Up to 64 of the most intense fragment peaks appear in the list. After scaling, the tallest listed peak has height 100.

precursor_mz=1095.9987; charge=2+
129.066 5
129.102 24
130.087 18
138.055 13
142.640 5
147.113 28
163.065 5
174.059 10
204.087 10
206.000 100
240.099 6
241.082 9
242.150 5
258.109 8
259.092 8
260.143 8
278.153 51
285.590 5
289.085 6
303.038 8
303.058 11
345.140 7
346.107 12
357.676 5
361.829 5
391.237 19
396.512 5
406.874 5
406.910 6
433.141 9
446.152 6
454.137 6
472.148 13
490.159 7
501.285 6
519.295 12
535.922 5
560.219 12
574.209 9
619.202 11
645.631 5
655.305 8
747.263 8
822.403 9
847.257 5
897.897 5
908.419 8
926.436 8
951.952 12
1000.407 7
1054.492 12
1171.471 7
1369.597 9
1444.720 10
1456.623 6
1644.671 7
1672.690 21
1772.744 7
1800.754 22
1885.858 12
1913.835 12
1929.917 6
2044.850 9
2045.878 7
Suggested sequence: [+42.0106]-MDGSGEQPRGGGPTSSEQIMK
Confidence: 99%
Could also be: none found
PTMs: acetylation on the N-terminus | Monoisotopic mass: 2189.9681 Da | Explained intensity: 57% | Cleavages seen: 15 of 20 | Observed mass: 2189.983 Da
Ion assignments:
147.113  y1
278.153  y2
391.237  y3
519.295  y4
822.403  y7
1444.720  y14
951.952  y19^2+
174.059  b1
289.085  b2
346.107  b3
433.141  b4
490.159  b5
619.202  b6
747.263  b7
1000.407  b9
1171.471  b12
1369.597  b14
1456.623  b15
1672.690  b17
1800.754  b18
1913.835  b19
2044.850  b20
129.102  y1-H2O
130.087  y1-NH3
260.143  y2-H2O
501.285  y4-H2O
1885.858  y19-NH3
472.148  b5-H2O
1772.744  a18
240.099  internal EQ-H2O
242.150  internal QI
258.109  internal EQ
345.140  internal SEQ

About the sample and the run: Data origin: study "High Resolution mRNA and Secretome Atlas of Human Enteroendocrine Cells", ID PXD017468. Origin (species): Homo sapiens. The sample: material: organoid conditioned medium; treatment: forskolin; dose: 10 µM; time: 24 h secretion after 5 days differentiation; extract: 10 kDa filtrate, endogenous peptides. The proteins underwent trypsin digestion. Acquired on Q Exactive HF with HCD.